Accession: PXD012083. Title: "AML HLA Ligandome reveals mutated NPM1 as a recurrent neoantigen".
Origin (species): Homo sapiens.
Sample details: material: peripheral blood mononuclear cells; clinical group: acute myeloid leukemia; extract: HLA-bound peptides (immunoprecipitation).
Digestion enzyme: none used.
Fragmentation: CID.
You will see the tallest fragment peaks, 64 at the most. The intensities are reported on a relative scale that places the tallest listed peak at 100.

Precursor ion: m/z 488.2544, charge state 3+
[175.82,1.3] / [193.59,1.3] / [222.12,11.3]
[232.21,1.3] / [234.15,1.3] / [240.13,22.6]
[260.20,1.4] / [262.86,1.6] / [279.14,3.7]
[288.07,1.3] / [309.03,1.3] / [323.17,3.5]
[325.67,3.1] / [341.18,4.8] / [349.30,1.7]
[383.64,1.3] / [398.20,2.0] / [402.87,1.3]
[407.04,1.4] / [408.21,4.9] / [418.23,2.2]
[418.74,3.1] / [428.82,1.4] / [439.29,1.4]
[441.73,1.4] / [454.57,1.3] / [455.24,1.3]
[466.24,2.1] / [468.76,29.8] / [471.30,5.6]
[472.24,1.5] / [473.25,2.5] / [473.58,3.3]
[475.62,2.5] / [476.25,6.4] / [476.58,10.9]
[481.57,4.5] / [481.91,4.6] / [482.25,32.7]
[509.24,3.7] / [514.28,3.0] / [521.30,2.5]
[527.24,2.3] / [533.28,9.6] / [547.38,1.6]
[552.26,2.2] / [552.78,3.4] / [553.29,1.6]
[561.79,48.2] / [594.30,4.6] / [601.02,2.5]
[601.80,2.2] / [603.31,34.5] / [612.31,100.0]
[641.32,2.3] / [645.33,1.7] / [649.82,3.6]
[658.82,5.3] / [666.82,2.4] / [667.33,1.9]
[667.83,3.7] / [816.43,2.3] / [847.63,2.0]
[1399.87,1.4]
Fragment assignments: 222.12 b2-H2O | 234.15 y2 | 240.13 b2 | 323.17 b3-H2O | 341.18 b3 | 398.20 b4 | 408.21 y4 | 418.23 y8++ | 468.76 y9++ | 482.25 precursor-H2O+++ | 509.24 b5-H2O | 521.30 y5 | 527.24 b5 | 533.28 y10++ | 552.78 y11-H2O++ | 561.79 y11++ | 603.31 y12-H2O++ | 612.31 y12++ | 649.82 b13-H2O++ | 658.82 b13++
Best candidate: [Gln->pyro-Glu]-QKTGETSRALSSSK [99%]
Modified residues: cyclisation to pyroglutamate on the N-terminus
Molecular formula: C59H103N19O24
Cleavages seen: 9 of 13
Observed mass: 1461.741 Da